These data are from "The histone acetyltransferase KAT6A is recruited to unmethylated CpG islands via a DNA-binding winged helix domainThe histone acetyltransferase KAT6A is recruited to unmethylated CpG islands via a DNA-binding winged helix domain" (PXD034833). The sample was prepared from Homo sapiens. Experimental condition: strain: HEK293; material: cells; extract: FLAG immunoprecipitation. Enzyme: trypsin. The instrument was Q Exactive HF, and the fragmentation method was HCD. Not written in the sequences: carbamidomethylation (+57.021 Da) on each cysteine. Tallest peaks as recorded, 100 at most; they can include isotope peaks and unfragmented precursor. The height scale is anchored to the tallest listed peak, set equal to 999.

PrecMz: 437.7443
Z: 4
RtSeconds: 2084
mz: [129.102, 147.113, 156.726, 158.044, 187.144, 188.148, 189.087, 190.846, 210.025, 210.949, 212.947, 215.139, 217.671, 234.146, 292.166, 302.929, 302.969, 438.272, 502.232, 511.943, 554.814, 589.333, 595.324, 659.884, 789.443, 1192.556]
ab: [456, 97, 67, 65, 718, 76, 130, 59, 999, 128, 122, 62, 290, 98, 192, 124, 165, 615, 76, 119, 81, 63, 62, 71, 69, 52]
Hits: {"TISEKASNKTVQNLSK": "90%"}
Chemical formula: C73H130N22O27
Error: +0.3 ppm
Share of listed intensity explained: 36%
Cleavages seen: 6 of 15
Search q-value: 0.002
Protein's organism: Homo sapiens
Ions assigned: 129.102 y1-H2O, 147.113 y1, 187.144 a2, 188.148 a2 isotope, 215.139 b2, 234.146 y2, 511.943 y14+++, 589.333 y5, 595.324 y11++, 789.443 y7